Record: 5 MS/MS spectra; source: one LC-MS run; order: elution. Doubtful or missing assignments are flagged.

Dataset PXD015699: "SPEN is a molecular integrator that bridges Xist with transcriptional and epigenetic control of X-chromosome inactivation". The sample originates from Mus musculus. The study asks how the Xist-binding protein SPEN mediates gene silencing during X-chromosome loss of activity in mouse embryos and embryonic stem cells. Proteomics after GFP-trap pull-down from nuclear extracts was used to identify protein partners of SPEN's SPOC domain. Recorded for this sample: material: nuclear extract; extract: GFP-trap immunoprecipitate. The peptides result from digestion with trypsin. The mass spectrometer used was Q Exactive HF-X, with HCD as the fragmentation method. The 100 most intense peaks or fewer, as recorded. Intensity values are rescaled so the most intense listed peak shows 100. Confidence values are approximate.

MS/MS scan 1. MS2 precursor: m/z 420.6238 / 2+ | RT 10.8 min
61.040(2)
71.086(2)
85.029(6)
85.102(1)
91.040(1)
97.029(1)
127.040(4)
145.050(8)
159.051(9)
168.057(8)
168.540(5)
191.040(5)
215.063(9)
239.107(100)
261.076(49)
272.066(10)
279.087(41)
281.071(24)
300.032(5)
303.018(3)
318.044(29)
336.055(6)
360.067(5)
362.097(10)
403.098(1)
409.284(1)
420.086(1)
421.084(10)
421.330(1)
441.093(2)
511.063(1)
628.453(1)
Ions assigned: no assignments
Leading candidate: unassigned
Neutral mass: 839.233 Da

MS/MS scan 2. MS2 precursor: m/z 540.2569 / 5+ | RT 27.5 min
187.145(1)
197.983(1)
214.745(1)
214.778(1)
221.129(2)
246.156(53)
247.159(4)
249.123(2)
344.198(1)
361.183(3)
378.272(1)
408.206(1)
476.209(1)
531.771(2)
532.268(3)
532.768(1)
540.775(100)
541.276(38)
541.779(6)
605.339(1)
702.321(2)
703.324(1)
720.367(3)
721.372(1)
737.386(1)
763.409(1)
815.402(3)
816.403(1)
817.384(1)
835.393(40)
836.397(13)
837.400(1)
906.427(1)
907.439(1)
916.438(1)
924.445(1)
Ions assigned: no assignments
Leading candidate: none found
Neutral mass: 2696.248 Da

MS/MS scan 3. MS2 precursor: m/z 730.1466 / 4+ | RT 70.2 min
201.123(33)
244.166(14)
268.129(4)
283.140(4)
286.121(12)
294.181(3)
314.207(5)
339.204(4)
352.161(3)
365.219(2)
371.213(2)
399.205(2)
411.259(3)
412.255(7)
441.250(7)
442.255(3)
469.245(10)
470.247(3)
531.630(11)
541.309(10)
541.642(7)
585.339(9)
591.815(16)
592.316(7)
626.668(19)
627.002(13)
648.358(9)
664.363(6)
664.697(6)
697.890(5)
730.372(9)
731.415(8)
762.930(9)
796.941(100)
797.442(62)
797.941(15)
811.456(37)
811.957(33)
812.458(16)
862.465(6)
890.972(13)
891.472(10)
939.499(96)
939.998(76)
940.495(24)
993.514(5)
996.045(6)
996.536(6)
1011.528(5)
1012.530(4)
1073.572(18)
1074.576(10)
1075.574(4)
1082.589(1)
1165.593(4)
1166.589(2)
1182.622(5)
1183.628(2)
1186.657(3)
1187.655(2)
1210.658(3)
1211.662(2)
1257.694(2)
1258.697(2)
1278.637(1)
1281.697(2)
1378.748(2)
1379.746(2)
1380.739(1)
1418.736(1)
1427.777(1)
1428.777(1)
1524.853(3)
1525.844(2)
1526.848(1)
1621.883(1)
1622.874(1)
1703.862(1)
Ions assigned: y2 (244.166); y4 (412.255); y10 (1073.572); y11 (1186.657); y12 (1257.694); y15 (1524.853); y15²⁺ (762.930); y16²⁺ (811.456); y16³⁺ (541.309); b3 (339.204); b5 (585.339); b10 (1011.528); b4-NH3 (469.245); b10-H2O (993.514); b13-H2O (1278.637); int PAN (283.140); int PPGL (365.219); b4-NH3+i (470.247); y16³⁺+i (541.642); y16²⁺+i (811.957); y16²⁺+2i (812.458); b10+i (1012.530); y10+i (1074.576); y10+2i (1075.574); y11+i (1187.655); y12+i (1258.697); y15+i (1525.844); y15+2i (1526.848)
Leading candidate: QPLFVPANSGPSTPPGLALPHAEVQPAPK (strong)
PTMs: none; Calculated monoisotopic mass: 2916.5498 Da; Cleavages seen: 10 of 28; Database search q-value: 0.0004; Source protein: Msx2-interacting protein (Spen, Q62504); Neutral mass: 2916.557 Da

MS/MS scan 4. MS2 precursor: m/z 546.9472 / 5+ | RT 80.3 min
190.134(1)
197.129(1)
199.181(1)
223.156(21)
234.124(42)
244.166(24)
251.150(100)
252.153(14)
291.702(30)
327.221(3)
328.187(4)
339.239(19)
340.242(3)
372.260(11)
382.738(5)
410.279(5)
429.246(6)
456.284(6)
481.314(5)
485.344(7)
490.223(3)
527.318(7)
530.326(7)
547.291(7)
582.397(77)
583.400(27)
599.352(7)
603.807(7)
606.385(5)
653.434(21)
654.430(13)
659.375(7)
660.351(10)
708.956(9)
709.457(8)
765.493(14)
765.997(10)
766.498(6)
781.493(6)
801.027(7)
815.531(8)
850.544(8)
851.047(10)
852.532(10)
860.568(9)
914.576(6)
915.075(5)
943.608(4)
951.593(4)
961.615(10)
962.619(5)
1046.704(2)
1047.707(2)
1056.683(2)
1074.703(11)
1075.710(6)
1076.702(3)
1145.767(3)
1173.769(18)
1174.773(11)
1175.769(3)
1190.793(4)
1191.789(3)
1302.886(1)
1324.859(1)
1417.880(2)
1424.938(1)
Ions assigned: y2 (244.166); y3 (372.260); y4 (485.344); y5 (582.397); y5²⁺ (291.702); y6 (653.434); y6²⁺ (327.221); y7 (781.493); y8 (852.532); y9 (951.593); b2 (251.150); b11²⁺ (606.385); y7-NH3²⁺ (382.738); a2 (223.156); int DLV (328.187); int PLK (339.239); int APLK (410.279); int IVKD (456.284); b2+i (252.153); int PLK+i (340.242); y5+i (583.400)
Leading candidate: IHPLVRLPLATIVKDLVAQAPLKPK (strong)
PTMs: none; Calculated monoisotopic mass: 2729.7048 Da; Cleavages seen: 10 of 24; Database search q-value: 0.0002; Source protein: Metastasis-associated protein MTA2 (Mta2, Q9R190); Neutral mass: 2729.700 Da

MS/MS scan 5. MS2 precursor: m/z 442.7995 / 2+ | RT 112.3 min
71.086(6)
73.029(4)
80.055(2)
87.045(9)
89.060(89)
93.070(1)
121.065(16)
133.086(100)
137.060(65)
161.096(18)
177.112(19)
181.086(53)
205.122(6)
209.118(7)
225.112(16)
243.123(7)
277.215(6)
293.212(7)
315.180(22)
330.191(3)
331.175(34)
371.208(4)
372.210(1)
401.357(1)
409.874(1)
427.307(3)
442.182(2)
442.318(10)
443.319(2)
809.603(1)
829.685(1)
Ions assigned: no assignments
Leading candidate: no peptide assigned
Neutral mass: 883.584 Da